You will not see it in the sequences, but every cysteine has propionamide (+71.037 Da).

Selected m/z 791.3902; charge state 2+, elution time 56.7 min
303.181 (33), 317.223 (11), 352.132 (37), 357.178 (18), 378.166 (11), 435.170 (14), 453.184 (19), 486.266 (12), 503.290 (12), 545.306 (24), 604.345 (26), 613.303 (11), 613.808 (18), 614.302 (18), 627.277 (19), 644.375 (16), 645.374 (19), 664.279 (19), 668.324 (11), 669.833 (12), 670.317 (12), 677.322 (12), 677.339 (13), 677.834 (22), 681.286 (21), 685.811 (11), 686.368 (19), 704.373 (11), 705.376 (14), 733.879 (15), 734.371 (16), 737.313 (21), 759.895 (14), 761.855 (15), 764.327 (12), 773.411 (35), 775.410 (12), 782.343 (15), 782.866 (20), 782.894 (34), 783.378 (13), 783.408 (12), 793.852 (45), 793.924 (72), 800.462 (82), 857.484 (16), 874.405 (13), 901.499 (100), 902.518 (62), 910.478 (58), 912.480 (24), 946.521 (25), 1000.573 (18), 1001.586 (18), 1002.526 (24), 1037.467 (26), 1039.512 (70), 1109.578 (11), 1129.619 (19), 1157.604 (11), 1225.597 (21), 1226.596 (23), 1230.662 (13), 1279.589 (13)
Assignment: DLQWEHEVLEQR (secure, 99%)
Elemental formula: C69H104N20O23; Error: +4.8 ppm; Share of listed intensity explained: 27%; Bond coverage: 9 of 11; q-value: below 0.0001; Source protein: Dynein regulatory complex subunit 4 (GAS8, O95995); Position in protein: 323-334; Protein's organism: Homo sapiens; Stretches of unproven order: L9-E10, Q11-R12
Annotation:
| m/z | ion |
|---|---|
| 303.181 | y2 |
| 357.178 | b3 |
| 545.306 | y4 |
| 613.303 | y9²⁺ |
| 644.375 | y5 |
| 668.324 | y10-H2O²⁺ |
| 677.339 | y10²⁺ |
| 733.879 | y11²⁺ |
| 773.411 | y6 |
| 782.866 | precursor-NH3²⁺ |
| 910.478 | y7 |
| 1037.467 | b8 |
| 1039.512 | y8 |
| 1225.597 | y9 |
| 1226.596 | y9 13C |
| 1279.589 | b10 |

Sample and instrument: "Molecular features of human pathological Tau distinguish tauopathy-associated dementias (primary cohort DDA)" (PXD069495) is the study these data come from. Sample origin: Homo sapiens. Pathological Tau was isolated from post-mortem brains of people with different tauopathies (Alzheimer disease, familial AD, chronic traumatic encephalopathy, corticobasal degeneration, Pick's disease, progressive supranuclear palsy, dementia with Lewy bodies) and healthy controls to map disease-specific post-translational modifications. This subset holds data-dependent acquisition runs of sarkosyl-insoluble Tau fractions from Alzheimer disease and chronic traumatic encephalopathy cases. Recorded for this sample: material: cerebral cortex; clinical group: chronic traumatic encephalopathy; extract: sarkosyl-insoluble fraction. The enzyme used for digestion was trypsin. Recorded on timsTOF Pro.